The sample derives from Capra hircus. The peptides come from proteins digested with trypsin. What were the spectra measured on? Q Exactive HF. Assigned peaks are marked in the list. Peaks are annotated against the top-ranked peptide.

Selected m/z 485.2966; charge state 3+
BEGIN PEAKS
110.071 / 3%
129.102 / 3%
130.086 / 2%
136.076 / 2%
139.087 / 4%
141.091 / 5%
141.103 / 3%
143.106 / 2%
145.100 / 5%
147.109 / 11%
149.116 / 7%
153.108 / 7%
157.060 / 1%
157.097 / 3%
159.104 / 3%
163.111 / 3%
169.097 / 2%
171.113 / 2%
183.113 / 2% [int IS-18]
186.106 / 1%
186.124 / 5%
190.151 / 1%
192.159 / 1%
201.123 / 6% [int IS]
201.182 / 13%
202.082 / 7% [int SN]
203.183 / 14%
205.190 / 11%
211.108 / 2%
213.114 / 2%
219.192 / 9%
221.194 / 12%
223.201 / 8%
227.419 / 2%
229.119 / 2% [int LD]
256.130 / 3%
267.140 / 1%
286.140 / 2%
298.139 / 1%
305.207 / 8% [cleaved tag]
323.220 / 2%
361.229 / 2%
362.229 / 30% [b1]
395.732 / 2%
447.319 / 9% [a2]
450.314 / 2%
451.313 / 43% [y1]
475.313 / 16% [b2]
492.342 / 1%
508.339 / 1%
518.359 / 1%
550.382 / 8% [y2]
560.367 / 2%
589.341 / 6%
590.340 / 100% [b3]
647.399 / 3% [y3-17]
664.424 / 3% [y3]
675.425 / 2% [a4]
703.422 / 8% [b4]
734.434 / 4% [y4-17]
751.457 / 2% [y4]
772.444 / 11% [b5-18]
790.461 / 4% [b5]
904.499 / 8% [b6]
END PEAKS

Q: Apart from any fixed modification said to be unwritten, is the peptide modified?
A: Yes. Present: an iTRAQ 8-plex tag on the N-terminus and an iTRAQ 8-plex tag on K8.

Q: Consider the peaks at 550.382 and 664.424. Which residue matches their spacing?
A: A residue mass of 114.043, that of asparagine (N), matches the observed gap of 114.042.

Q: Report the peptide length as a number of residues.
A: The peptide has 8 residues.

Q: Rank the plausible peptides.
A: [iTRAQ8plex]-GLDISNVK[iTRAQ8plex] (confidence 99%)

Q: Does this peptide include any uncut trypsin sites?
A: There are none.

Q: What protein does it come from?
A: RNA helicase (DDX3X, A0A452G0P2), residues 503 to 510 (shared; other genes: 3).

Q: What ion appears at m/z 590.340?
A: That peak, m/z 590.340, is b3: the first 3 residues (GLD), charge 1+.

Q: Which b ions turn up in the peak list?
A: b1, b2, b3, b4, b5 and b6.